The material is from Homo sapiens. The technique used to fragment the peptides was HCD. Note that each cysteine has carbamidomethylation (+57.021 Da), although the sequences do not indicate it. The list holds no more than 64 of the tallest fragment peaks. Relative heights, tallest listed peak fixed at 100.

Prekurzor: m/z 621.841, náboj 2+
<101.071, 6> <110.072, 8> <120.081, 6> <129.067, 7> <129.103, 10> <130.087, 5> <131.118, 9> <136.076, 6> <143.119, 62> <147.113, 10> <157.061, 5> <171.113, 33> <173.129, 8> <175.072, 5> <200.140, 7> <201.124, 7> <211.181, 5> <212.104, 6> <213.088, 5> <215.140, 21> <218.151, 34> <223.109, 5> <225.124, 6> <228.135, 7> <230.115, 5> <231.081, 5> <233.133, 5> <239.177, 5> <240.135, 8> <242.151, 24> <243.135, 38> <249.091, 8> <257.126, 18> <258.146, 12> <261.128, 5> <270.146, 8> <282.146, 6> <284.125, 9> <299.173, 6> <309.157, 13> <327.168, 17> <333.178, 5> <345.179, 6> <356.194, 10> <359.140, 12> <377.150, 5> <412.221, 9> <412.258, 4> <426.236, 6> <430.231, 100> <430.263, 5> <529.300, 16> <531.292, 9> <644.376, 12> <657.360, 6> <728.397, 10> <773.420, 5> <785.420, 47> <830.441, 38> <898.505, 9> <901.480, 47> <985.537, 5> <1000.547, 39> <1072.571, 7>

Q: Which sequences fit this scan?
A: GLSSLGAQVPDAK
Confidence in the match: 99%
Other possibilities: n/a

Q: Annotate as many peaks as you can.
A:
101.071	immonium Q
129.067	internal-GA
129.103	y1-H2O
130.087	y1-NH3
143.119	a2
147.113	y1
157.061	internal-SS-H2O
171.113	b2
175.072	internal-SS
200.140	y2-H2O
201.124	y2-NH3
213.088	internal-PD
218.151	y2
228.135	internal-QV
240.135	b3-H2O
242.151	internal-LGA
257.126	internal-GAQ
258.146	b3
284.125	internal-PDA
299.173	internal-AQV
327.168	b4-H2O
333.178	y3
345.179	b4
356.194	internal-GAQV
412.221	y4-H2O
430.231	y4
529.300	y5
657.360	y6
728.397	y7
785.420	y8
898.505	y9
985.537	y10
1072.571	y11

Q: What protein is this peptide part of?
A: Dolichyl-diphosphooligosaccharide--protein glycosyltransferase subunit 2 (RPN2, P04844), residues 57 to 69.

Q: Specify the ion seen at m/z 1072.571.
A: m/z 1072.571: y11, the last 11 residues (SSLGAQVPDAK), charge 1+.

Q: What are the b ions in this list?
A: b2, b3 and b4.